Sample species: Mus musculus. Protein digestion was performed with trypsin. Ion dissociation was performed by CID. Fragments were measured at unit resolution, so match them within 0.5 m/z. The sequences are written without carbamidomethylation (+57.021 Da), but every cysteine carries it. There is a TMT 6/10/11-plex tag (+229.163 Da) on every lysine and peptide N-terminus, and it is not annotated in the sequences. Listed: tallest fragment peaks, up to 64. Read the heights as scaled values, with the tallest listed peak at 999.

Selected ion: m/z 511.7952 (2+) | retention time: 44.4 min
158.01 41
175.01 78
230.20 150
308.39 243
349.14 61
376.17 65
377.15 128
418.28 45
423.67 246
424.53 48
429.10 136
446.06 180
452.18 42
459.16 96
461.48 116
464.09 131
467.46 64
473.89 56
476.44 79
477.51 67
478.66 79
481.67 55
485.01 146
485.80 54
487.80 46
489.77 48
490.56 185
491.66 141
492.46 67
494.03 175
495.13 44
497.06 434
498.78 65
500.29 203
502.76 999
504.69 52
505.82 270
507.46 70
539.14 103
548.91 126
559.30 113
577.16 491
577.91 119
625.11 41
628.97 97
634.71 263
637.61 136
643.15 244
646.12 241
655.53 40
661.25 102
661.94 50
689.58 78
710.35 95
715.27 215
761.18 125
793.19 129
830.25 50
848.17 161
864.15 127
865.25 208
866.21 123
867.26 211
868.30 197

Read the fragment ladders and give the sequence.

Converting the precursor at m/z 511.7952 (2+) to neutral mass gives 1021.576 Da.

Stepping through the b ions from the N-terminus, beginning from a proton (1.007):
b1 377.15: +376.14 = F with the terminal +229.16
b2 464.09: +86.94 = S
b3 577.16: +113.07 = L/I
b5 761.18: +184.02 = a gap, perhaps A + L/I, or P + S
b6 848.17: +86.99 = S
MH+ minus water minus the last b ion: 156.40 = R

So far the sequence reads FSL(184.02 Da)SR, with masses in place of the unread parts. Any L could be I.

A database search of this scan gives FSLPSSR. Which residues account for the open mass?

PS accounts for the 184.02 gap (calc. 184.085).
Calculated mass 1021.576 Da; observed 1021.576 Da.

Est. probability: 98%
Fragment assignments: precursor-H2O(2+) at 502.76; b3 at 577.16; y6 at 646.12; y4 or b2-H2O at 446.06; b6 at 848.17; b2 at 464.09; b1 at 377.15; b5 at 761.18; y5 or b3-H2O at 559.30; y1 at 175.01; b6-H2O at 830.25; y1-NH3 at 158.01